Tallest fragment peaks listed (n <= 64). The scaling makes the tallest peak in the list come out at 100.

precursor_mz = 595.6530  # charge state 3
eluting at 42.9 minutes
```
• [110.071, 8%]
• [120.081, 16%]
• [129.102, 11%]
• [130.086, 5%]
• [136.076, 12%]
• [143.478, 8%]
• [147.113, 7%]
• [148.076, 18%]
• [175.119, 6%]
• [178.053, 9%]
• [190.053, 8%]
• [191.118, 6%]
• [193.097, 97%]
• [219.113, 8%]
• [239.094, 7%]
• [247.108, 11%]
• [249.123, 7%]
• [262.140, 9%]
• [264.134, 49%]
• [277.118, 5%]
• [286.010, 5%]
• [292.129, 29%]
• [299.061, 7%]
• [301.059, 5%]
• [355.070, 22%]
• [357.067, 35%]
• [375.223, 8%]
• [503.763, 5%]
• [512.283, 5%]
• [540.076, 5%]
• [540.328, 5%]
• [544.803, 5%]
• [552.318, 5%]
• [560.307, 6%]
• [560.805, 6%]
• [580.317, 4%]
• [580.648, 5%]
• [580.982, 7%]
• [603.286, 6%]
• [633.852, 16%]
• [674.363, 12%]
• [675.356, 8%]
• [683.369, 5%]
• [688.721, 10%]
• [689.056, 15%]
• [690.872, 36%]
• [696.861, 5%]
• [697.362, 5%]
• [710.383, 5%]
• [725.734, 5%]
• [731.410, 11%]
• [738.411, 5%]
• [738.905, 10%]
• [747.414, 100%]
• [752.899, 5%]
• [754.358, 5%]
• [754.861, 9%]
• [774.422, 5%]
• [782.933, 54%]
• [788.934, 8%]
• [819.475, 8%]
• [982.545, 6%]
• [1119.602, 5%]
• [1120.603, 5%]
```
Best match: (+57.02)-YALNYQRPPLHIDK (fair, 80%)
Measured neutral mass: 1783.937 Da
Annotated peaks:
ion	m/z
y(12)++	747.41
a(1)	193.10
y(13)++	782.93
a(2)	264.13
y(11)++	690.87
b(2)	292.13
y(10)++	633.85
Imm-Y	136.08
y(1)-H2O	129.10
y(12)-NH3++	738.91
y(2)	262.14
Imm-H	110.07
y(7)	819.48
y(3)	375.22
y(1)	147.11
y(1)-NH3	130.09
y(12)-H2O++	738.41
y(13)-NH3++	774.42
b(11)-H2O++ iso1	697.36
y(9)++	552.32
y(4)	512.28
b(11)-H2O++	696.86

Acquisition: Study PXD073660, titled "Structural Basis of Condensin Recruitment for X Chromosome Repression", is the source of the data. The biological material was derived from Caenorhabditis elegans. The sample: treatment: BS3 cross-linking; dose: 0.5 mM BS3; extract: in-gel trypsin digest of cross-linked bands. Proteins were digested with trypsin. Mass spectrometer used: Orbitrap Ascend.